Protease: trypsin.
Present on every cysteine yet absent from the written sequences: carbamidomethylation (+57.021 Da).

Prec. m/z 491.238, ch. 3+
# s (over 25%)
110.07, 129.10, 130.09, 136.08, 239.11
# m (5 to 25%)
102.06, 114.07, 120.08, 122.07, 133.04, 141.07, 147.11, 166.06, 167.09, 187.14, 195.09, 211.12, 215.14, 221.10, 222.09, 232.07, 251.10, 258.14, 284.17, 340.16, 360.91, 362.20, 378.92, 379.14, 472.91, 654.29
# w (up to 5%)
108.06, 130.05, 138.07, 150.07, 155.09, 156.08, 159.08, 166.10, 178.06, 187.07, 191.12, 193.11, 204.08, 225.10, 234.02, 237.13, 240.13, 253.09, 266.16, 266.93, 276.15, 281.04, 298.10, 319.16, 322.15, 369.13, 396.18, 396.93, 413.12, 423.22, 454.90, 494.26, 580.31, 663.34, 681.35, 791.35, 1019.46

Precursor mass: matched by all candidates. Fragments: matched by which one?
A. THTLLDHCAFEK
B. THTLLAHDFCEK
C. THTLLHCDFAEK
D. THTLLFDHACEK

The peptide is THTLLDHCAFEK (A).

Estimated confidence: almost certain, 99%
Fragment matches:
102.06 → Imm-E
110.07 → Imm-H
120.08 → Imm-F
129.10 → y1-18
130.09 → y1-17
133.04 → Imm-C(cam)
147.11 → y1
187.14 → int(TL-28)
204.08 → int(CA-28)
211.12 → a2
215.14 → int(TL)
221.10 → b2-18
225.10 → int(DH-28)
232.07 → int(CA)
239.11 → b2
253.09 → int(DH)
258.14 → y2-18
276.15 → y2
298.10 → int(HC)
322.15 → b3-18
340.16 → b3
369.13 → int(HCA)
379.14 → int(CAF)
396.18 → y6^2
413.12 → int(DHC)
423.22 → y3
494.26 → y4
654.29 → y5
663.34 → b6-18
681.35 → b6
791.35 → y6
1019.46 → y8